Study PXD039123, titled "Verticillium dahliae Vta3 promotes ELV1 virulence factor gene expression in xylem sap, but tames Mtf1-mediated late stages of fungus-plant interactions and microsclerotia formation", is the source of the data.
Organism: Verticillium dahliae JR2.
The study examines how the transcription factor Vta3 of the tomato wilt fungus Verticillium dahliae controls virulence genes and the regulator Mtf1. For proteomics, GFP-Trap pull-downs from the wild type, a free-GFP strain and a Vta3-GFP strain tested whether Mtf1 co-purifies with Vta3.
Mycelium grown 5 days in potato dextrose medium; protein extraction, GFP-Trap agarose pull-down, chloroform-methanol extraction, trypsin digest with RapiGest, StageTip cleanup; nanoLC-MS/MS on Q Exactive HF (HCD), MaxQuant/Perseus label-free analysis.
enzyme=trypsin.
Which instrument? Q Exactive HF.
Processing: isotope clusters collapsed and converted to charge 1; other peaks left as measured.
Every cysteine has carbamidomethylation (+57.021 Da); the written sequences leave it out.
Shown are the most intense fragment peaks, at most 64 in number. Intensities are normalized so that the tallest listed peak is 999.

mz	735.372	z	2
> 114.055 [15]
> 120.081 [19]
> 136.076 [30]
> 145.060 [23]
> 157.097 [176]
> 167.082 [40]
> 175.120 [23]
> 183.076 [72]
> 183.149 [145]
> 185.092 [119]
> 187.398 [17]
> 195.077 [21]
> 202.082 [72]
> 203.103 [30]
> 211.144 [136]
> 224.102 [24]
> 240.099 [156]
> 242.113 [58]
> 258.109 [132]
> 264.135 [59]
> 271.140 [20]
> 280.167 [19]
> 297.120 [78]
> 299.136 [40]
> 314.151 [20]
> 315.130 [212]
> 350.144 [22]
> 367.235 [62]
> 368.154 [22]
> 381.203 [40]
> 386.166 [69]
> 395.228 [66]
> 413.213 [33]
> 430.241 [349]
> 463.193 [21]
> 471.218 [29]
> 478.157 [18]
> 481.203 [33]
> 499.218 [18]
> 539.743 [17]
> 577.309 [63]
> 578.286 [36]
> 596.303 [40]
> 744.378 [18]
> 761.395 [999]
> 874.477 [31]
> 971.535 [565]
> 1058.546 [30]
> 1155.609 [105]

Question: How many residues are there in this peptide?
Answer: Its length is 15 residues.

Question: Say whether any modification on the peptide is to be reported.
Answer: Yep: acetylation on the N-terminus.

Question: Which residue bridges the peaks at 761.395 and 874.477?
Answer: The gap comes to 113.082. The residue that fits is leucine or isoleucine (L/I), residue mass 113.084.

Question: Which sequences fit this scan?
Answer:
#1 (ac)-ASGGPSPLPSFPASR (0.99)

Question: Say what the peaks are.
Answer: 114.055 -> b1, 120.081 -> imm(F), 145.060 -> internal-SG, 157.097 -> internal-PS-CO, 167.082 -> internal-PS-H2O, 175.120 -> y1, 183.076 -> b2-H2O, 183.149 -> internal-PL-CO, 185.092 -> internal-PS, 202.082 -> internal-SGG, 211.144 -> internal-PL, 224.102 -> internal-GPS-H2O, 240.099 -> b3-H2O, 242.113 -> internal-GPS, 258.109 -> b3, 297.120 -> b4-H2O, 299.136 -> internal-SGGP, 315.130 -> b4, 381.203 -> y7++, 395.228 -> internal-PSPL, 413.213 -> y4-NH3, 430.241 -> y4, 471.218 -> a6, 481.203 -> b6-H2O, 499.218 -> b6, 577.309 -> y5, 744.378 -> y7-NH3, 761.395 -> y7, 874.477 -> y8, 971.535 -> y9, 1155.609 -> y11